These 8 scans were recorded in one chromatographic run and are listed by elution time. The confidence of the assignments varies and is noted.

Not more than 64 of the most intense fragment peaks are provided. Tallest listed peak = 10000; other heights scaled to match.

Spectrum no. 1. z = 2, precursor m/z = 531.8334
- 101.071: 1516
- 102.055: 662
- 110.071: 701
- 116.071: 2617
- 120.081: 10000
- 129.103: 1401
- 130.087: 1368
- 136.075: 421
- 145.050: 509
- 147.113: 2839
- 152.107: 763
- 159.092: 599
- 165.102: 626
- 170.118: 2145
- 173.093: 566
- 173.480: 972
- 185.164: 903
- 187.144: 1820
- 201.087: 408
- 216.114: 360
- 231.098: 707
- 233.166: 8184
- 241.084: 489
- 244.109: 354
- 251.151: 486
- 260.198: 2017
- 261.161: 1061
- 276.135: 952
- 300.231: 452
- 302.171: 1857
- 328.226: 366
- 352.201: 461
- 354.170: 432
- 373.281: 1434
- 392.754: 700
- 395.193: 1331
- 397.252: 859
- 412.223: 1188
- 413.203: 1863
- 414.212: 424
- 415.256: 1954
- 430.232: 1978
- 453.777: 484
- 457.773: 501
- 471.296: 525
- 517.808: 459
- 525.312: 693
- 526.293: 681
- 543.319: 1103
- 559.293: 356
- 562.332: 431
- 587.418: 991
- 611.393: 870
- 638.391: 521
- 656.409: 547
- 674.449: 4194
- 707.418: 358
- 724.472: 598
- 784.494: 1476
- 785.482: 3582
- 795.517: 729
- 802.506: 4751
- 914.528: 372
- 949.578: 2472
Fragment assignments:
147.113 → y1
260.198 → y2
373.281 → y3
587.418 → y4
674.449 → y5
802.506 → y6
949.578 → y7
261.161 → b2
129.103 → y1-H2O
130.087 → y1-NH3
784.494 → y6-H2O
785.482 → y6-NH3
392.754 → y6-H2O(2+)
233.166 → a2
276.135 → internal-FQ
300.231 → internal-K(+86.04)L-CO
302.171 → internal-SK(+86.04)
328.226 → internal-K(+86.04)L
412.223 → internal-QSK(+86.04)-H2O
415.256 → internal-SK(+86.04)L
430.232 → internal-QSK(+86.04)
543.319 → internal-QSK(+86.04)L
101.071 → immonium Q
120.081 → immonium F
Sequence: LFQSK(+86.04)LLK - 0.45 / LFQSK(+86.04)LIK - 0.45

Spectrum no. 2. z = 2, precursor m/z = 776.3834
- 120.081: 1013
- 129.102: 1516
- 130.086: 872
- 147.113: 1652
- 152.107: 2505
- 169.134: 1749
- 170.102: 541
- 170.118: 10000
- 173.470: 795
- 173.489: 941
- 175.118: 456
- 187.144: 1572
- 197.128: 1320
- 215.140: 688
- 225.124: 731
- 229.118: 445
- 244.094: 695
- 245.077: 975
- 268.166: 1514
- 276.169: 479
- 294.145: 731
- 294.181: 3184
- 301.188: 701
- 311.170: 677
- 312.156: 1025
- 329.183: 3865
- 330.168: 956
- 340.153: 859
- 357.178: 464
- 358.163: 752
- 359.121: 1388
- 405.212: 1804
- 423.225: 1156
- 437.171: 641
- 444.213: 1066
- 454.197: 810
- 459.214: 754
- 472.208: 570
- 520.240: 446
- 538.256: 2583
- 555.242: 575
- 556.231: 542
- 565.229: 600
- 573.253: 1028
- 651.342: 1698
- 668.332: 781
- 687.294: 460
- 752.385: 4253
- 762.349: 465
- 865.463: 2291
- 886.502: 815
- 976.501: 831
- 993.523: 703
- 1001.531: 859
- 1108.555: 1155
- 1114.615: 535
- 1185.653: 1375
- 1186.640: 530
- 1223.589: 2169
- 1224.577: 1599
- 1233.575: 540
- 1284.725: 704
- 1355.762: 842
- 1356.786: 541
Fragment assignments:
147.113 → y1
294.181 → y2
423.225 → y3
538.256 → y4
651.342 → y5
752.385 → y6
865.463 → y7
993.523 → y8
1108.555 → y9
1223.589 → y10
329.183 → b2
444.213 → b3
687.294 → b5
129.102 → y1-H2O
130.086 → y1-NH3
276.169 → y2-H2O
405.212 → y3-H2O
520.240 → y4-H2O
976.501 → y8-NH3
311.170 → b2-H2O
312.156 → b2-NH3
301.188 → a2
187.144 → internal-IT-CO
197.128 → internal-IT-H2O
215.140 → internal-IT
229.118 → internal-LD
244.094 → internal-DQ
245.077 → internal-DE
330.168 → internal-K(+86.04)D
340.153 → internal-LDE-H2O
357.178 → internal-DQI
358.163 → internal-LDE
359.121 → internal-DDQ
459.214 → internal-TLDE
472.208 → internal-DDQI
573.253 → internal-K(+86.04)DDQ
120.081 → immonium F
Sequence: NK(+86.04)DDQITLDEFK - 0.90
Mods: hydroxyisobutyrylation on K2; Bonds covered: 10 of 11; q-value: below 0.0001; Protein's organism: Mus musculus

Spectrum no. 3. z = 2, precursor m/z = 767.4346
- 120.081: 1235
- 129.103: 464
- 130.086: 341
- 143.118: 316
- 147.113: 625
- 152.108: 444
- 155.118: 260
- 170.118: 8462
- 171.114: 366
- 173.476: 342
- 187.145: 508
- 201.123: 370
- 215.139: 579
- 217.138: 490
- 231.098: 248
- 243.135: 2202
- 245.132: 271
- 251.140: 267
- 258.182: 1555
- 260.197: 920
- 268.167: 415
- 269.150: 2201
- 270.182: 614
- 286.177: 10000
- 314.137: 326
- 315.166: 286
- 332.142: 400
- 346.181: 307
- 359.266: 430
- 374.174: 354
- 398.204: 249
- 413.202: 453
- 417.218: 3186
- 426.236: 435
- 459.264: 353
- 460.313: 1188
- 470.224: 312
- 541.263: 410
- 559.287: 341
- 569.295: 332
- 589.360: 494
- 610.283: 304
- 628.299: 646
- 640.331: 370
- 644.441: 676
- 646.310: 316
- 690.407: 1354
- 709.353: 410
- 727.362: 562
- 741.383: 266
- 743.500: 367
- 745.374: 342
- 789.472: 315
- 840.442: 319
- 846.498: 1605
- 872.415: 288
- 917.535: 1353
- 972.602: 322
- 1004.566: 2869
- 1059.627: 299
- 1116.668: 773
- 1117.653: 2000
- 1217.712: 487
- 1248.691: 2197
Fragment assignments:
147.113 → y1
260.197 → y2
359.266 → y3
460.313 → y4
589.360 → y5
690.407 → y6
789.472 → y7
846.498 → y8
917.535 → y9
459.264 → y9(2+)
1004.566 → y10
1117.653 → y11
1248.691 → y12
286.177 → b2
417.218 → b3
129.103 → y1-H2O
130.086 → y1-NH3
268.167 → b2-H2O
269.150 → b2-NH3
258.182 → a2
201.123 → internal-LS
217.138 → internal-ML-CO
231.098 → internal-TE
245.132 → internal-ML
315.166 → internal-SAGV
346.181 → internal-K(+86.04)M
Sequence: AK(+86.04)MLSAGVTETVLK - 0.90
Mods: hydroxyisobutyrylation on K2; Bonds covered: 12 of 13; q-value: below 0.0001

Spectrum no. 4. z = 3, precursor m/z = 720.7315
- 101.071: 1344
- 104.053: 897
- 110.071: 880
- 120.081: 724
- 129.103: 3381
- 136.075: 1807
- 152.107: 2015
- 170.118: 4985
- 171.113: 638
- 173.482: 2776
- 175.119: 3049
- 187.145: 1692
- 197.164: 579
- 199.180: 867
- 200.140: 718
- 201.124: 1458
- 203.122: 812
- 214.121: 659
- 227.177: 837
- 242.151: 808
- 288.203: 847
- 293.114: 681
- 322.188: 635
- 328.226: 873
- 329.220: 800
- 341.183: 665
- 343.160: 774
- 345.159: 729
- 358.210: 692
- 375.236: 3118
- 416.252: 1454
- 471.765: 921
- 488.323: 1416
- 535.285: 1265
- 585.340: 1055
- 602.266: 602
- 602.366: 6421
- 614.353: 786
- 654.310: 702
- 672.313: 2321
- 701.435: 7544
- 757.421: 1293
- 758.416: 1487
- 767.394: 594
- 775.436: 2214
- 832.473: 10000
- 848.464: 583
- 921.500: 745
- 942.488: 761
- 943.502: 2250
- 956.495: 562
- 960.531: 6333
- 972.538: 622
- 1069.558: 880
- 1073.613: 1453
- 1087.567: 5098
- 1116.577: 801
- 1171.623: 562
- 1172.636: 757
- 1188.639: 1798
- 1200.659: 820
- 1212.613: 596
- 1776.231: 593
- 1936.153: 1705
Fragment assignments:
175.119 → y1
288.203 → y2
375.236 → y3
488.323 → y4
602.366 → y5
701.435 → y6
832.473 → y7
960.531 → y8
1073.613 → y9
1188.639 → y10
329.220 → b3
416.252 → b4
614.353 → b6
758.416 → b8
972.538 → b9
1087.567 → b10
1200.659 → b11
358.210 → y3-NH3
585.340 → y5-NH3
943.502 → y8-NH3
471.765 → y8-H2O(2+)
1171.623 → y10-NH3
1069.558 → b10-H2O
535.285 → b10-H2O(2+)
201.124 → internal-IS
214.121 → internal-VN
242.151 → internal-LQ
343.160 → internal-SPTG
345.159 → internal-MVN
101.071 → immonium Q
104.053 → immonium M
1172.636 → y10-NH3+i
Sequence: KISSPTGSK(+86.04)DLQMVNISLR - 0.90
Mods: hydroxyisobutyrylation on K9; Bonds covered: 14 of 18; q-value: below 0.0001; Protein's organism: Mus musculus

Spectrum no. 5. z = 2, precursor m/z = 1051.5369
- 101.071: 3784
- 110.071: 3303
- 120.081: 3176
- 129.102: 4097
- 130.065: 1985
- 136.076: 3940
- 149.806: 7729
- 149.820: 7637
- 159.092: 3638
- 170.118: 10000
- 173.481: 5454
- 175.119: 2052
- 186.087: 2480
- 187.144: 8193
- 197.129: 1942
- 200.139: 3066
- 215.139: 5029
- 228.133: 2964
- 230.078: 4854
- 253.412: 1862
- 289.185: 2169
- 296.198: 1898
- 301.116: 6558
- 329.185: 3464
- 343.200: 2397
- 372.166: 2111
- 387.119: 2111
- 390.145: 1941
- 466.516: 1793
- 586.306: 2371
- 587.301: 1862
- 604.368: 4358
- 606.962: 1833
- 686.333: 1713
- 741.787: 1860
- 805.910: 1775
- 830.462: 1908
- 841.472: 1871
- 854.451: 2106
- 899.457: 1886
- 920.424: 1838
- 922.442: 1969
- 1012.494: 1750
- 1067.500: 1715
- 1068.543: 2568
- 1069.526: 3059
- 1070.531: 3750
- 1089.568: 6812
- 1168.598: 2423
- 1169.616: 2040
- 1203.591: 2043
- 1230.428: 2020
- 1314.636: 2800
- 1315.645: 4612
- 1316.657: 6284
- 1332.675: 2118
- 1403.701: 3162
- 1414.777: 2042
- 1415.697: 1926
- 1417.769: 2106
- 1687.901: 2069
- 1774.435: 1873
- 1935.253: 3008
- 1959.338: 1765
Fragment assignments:
604.368 → y5
1089.568 → y9
1203.591 → y10
1403.701 → y12
215.139 → b2
586.306 → b5
899.457 → b8
129.102 → y1-H2O
1314.636 → y11-H2O
1315.645 → y11-NH3
197.129 → b2-H2O
920.424 → b16-NH3(2+)
187.144 → a2
372.166 → internal-GQW
101.071 → immonium Q
159.092 → immonium W
1316.657 → y11-NH3+i
Sequence: TLGQWIAENPDC(+57.02)LGSK(+86.04)VK - 0.25 / TLGQWIAENPDC(+57.02)LGSKVK(+86.04) - 0.15

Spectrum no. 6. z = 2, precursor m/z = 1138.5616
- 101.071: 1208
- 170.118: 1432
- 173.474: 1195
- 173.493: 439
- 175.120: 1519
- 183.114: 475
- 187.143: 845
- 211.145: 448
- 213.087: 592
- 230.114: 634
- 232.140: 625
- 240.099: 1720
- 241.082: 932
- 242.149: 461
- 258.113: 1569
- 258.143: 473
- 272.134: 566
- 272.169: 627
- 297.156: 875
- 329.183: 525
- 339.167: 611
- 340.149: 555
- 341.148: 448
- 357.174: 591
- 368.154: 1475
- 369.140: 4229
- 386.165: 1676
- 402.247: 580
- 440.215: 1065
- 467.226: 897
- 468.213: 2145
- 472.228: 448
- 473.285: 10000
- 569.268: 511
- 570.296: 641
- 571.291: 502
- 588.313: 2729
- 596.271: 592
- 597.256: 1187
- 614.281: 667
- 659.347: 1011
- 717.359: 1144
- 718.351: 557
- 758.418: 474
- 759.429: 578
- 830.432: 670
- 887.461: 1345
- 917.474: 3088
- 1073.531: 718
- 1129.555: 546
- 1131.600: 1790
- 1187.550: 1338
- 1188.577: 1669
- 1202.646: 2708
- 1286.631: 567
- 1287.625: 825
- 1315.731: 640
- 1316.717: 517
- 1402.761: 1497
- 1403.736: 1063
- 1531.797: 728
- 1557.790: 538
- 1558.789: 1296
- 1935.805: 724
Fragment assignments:
175.120 → y1
402.247 → y3
473.285 → y4
588.313 → y5
717.359 → y6
830.432 → y7
917.474 → y8
1131.600 → y9
1202.646 → y10
1315.731 → y11
1402.761 → y12
1531.797 → y13
258.113 → b2
386.165 → b3
614.281 → b5
272.134 → y2-NH3
570.296 → y5-H2O
571.291 → y5-NH3
240.099 → b2-H2O
241.082 → b2-NH3
368.154 → b3-H2O
369.140 → b3-NH3
467.226 → b4-H2O
468.213 → b4-NH3
596.271 → b5-H2O
597.256 → b5-NH3
101.071 → a1
230.114 → a2
1129.555 → parent-H2O(2+)
Sequence: QEQVEMESLAK(+86.04)SLEDALNR - 0.90
Mods: hydroxyisobutyrylation on K11; Bonds covered: 15 of 18; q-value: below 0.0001; Protein's organism: Mus musculus

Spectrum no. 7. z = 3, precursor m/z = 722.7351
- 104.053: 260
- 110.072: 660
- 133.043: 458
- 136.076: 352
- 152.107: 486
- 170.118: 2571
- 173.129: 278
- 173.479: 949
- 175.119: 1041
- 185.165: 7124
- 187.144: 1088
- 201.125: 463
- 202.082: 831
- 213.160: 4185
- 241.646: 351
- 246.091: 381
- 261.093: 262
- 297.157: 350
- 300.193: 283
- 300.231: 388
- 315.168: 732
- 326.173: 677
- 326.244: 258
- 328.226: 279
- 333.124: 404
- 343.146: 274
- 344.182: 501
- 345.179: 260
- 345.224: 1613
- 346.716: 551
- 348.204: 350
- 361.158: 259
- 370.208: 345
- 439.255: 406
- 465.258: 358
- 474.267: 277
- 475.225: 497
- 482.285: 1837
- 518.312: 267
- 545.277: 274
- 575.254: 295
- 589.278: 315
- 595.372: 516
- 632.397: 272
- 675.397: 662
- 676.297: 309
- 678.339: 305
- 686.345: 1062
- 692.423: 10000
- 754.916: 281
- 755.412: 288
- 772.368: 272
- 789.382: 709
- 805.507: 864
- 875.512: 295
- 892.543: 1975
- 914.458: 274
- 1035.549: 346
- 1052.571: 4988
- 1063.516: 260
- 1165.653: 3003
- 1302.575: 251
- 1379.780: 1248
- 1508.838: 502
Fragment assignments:
175.119 → y1
345.224 → y3
482.285 → y4
241.646 → y4(2+)
595.372 → y5
692.423 → y6
346.716 → y6(2+)
805.507 → y7
892.543 → y8
1052.571 → y9
1165.653 → y10
1379.780 → y11
1508.838 → y12
754.916 → y12(2+)
213.160 → b2
326.244 → b3
465.258 → y4-NH3
675.397 → y6-NH3
875.512 → y8-NH3
1035.549 → y9-NH3
185.165 → a2
173.129 → internal-LS-CO
201.125 → internal-LS
202.082 → internal-SN
246.091 → internal-NM
261.093 → internal-ME
297.157 → internal-LSN-H2O
300.193 → internal-VLS
300.231 → internal-K(+86.04)L-CO
315.168 → internal-LSN
326.173 → internal-EK(+86.04)-H2O
328.226 → internal-K(+86.04)L
333.124 → internal-SNM
343.146 → internal-LC(+57.02)S-H2O
344.182 → internal-EK(+86.04)
348.204 → internal-PIH
361.158 → internal-LC(+57.02)S
475.225 → internal-MEK(+86.04)
518.312 → internal-PIHGI
104.053 → immonium M
110.072 → immonium H
133.043 → immonium C(cam)
755.412 → y12(2+)+i
Sequence: IVLSNMEK(+86.04)LC(+57.02)SIPIHGIR - 0.90
Mods: hydroxyisobutyrylation on K8 and carbamidomethylation on C10; Bonds covered: 13 of 17; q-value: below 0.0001; Protein's organism: Mus musculus

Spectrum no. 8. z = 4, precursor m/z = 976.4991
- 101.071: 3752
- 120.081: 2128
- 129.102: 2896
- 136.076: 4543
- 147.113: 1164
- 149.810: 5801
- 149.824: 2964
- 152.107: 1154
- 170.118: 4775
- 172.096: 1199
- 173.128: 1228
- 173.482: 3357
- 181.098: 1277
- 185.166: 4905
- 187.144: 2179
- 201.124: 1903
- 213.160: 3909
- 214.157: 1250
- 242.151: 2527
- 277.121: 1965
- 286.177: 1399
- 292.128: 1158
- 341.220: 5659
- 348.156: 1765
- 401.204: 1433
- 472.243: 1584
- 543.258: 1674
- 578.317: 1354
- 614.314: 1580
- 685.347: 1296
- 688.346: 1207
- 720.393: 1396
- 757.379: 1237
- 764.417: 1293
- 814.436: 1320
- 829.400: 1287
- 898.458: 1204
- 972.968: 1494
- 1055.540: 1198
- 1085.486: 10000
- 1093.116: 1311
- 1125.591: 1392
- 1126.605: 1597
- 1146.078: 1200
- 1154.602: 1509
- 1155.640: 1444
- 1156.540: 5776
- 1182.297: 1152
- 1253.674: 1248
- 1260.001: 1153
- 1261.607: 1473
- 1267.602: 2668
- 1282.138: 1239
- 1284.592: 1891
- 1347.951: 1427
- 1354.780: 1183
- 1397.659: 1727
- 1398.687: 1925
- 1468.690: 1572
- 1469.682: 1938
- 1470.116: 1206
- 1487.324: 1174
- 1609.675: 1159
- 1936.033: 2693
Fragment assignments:
147.113 → y1
757.379 → y6
1085.486 → y9
1156.540 → y10
1284.592 → y11
1397.659 → y12
1468.690 → y13
972.968 → y17(2+)
213.160 → b2
341.220 → b3
1154.602 → b10
1253.674 → b11
129.102 → y1-H2O
185.166 → a2
292.128 → internal-GYA
348.156 → internal-FEA
101.071 → immonium Q
120.081 → immonium F
136.076 → immonium Y
1469.682 → y13+i
Sequence: VLQIVTNRDDVQGYAAK(+86.04)TVFEALQAPAC(+57.02)HENMVK with an M+1 precursor - 0.40

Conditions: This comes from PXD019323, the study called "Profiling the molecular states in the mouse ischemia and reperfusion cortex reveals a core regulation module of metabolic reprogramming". Organism(s): Mus musculus. Protease for the digest: trypsin. Instrument: Q Exactive Plus, HCD.